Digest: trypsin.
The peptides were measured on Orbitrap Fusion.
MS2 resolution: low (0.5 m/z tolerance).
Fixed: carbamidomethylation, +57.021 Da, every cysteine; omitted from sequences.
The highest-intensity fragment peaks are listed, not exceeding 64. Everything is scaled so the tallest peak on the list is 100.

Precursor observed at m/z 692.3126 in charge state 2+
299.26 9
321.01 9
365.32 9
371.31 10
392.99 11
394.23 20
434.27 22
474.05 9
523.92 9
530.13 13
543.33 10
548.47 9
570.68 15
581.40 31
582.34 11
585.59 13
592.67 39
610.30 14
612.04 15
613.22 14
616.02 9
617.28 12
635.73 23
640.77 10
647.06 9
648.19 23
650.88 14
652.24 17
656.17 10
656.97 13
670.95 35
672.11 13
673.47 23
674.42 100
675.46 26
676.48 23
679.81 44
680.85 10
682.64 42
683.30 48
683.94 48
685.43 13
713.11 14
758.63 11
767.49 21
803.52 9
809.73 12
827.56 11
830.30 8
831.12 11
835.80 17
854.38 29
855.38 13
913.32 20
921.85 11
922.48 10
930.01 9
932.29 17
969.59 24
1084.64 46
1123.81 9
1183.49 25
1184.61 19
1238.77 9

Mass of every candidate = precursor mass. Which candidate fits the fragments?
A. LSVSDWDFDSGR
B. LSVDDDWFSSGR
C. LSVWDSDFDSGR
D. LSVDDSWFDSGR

Which one? D, LSVDDSWFDSGR. Totals of matched b and y ions: 7 for A, 8 for B, 7 for C and 12 for D.

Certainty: very high
Ion assignments: y4 434.27, y5 581.40, y5 iso1 582.34, y10 2+ 592.67, b6 617.28, prec-H2O 2+ 683.30, y6 767.49, b7 803.52, y7 854.38, y7 iso1 855.38, y8 969.59, y9 1084.64, y10 1183.49, y10 iso1 1184.61